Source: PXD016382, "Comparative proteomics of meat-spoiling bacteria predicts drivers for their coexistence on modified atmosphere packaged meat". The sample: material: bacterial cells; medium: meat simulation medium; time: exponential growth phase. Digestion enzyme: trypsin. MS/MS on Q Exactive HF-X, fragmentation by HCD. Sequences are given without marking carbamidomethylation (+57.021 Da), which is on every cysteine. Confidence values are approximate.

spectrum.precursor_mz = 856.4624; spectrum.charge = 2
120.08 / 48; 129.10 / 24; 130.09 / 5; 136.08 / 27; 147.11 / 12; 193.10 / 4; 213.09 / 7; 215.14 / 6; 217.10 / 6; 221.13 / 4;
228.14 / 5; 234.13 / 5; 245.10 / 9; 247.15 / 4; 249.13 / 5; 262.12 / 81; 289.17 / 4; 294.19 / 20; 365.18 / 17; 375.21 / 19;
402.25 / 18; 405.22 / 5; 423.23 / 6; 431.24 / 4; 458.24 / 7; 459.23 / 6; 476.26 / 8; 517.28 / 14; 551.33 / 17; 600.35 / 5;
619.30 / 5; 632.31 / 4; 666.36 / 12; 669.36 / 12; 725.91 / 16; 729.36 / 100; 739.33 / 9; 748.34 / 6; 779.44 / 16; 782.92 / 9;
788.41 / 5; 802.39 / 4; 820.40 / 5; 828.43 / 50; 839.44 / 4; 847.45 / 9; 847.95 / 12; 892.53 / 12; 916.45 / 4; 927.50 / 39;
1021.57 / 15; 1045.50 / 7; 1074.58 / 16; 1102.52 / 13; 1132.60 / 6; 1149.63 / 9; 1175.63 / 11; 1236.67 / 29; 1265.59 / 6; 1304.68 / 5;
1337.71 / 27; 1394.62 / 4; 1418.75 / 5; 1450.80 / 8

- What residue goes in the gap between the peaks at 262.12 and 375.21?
  Measured gap 113.09 versus residue mass 113.08: a match to leucine or isoleucine (L/I).

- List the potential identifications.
    FNLTSQEILDKEFK (confidence 99%)

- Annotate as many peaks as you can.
  120.08 immonium F
129.10 y1-H2O
130.09 y1-NH3
147.11 y1
215.14 internal-LT
228.14 internal-NL
234.13 a2
245.10 b2-NH3
262.12 b2
294.19 y2
375.21 b3
405.22 y3-H2O
423.23 y3
458.24 b4-H2O
459.23 b4-NH3
476.26 b4
551.33 y4
666.36 y5
669.36 y11++
725.91 y12++
779.44 y6
782.92 y13++
820.40 b7
847.45 p-H2O++
847.95 p-NH3++
892.53 y7
916.45 b8-NH3
1021.57 y8
1132.60 y9-NH3
1149.63 y9
1236.67 y10
1337.71 y11
1450.80 y12
Probably mixed in: GALKTESDNEGYETFVVPDDIGGR [z=3] - y3 289.17, y4 402.25, y5 517.28, b6 600.35, y6 632.31, y7 729.36, y8 828.43, y9 927.50, b10 1045.50, y10 1074.58, b11 1102.52, y11 1175.63, b12 1265.59, b13 1394.62